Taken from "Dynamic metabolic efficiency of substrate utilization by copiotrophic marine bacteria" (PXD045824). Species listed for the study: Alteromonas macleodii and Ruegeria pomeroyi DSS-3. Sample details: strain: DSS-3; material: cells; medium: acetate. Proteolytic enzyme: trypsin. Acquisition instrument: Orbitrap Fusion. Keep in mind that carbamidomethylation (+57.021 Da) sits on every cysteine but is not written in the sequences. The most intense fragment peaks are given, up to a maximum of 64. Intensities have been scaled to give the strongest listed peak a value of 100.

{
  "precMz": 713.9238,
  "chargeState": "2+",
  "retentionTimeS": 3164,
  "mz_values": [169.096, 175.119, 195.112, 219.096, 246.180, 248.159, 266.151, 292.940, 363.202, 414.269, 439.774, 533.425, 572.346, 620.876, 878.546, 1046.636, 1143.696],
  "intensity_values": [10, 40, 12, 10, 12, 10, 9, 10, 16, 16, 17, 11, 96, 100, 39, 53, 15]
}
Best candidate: VSPPPAPAAPKPAVK - fairly confident, 90%
Modified residues: none; Calculated monoisotopic mass: 1425.8344 Da; Error: -0.9 ppm; Bond coverage: 6 of 14; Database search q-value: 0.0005; Protein match: NADH:ubiquinone oxidoreductase 41 kD complex I subunit (nuoE, Q5LPR9); Position in protein: 247-261; Taxon: Ruegeria pomeroyi; Observed mass: 1425.833 Da; Residues the ladder does not order: V1-S2, P5-A6, P7-K11, P12-A13, V14-K15
Annotation: 169.096 b2-18, 195.112 int. PP, 246.180 y2, 266.151 b3-18, 363.202 b4-18, 414.269 y4, 439.774 y9^2, 572.346 y12^2, 620.876 y13^2, 878.546 y9, 1046.636 y11, 1143.696 y12